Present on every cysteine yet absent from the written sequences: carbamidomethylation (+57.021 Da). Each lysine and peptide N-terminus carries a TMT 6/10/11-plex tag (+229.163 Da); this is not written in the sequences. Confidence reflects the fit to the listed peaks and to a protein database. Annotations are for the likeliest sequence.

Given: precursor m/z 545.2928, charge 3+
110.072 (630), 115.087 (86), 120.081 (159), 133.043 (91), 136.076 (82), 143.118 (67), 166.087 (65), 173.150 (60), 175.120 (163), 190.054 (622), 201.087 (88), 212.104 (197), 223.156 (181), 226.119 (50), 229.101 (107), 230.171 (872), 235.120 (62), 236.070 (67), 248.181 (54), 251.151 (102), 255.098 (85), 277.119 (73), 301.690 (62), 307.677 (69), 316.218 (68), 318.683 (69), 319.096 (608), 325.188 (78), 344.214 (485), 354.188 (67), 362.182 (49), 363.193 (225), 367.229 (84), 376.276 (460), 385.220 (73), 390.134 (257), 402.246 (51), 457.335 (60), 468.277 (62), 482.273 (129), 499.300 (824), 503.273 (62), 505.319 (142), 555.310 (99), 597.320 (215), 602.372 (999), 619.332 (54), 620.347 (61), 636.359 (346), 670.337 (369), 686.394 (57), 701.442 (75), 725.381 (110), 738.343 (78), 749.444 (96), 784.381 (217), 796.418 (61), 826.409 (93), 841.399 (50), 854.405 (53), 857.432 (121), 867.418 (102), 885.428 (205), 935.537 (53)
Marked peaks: 175.120 = y1; 402.246 = y3; 499.300 = y4; 636.359 = y5; 318.683 = y5++; 749.444 = y6; 344.214 = b1; 555.310 = b3; 670.337 = b4; 784.381 = b5; 885.428 = b6; 385.220 = y3-NH3; 482.273 = y4-NH3; 619.332 = y5-NH3; 867.418 = b6-H2O; 316.218 = a1; 857.432 = a6; 325.188 = internal PNL; 110.072 = immonium H; 230.171 = cleaved tag
Top hit: NPNN(deam)NTIHPNLR
How sure: 0.95
Modifications: deamidation on N4
Calculated monoisotopic mass: 1632.8535 Da
Intensity explained: 44%
Protein match: Aminopeptidase N (Anpep, P97449)
Species: Mus musculus
Precursor neutral mass: 1632.857 Da
Order not shown by the fragments: P2-N3, N10-L11

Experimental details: Sample source (organism): Mus musculus. Recorded for this sample: strain: C57BL/6J; material: pancreatic islets.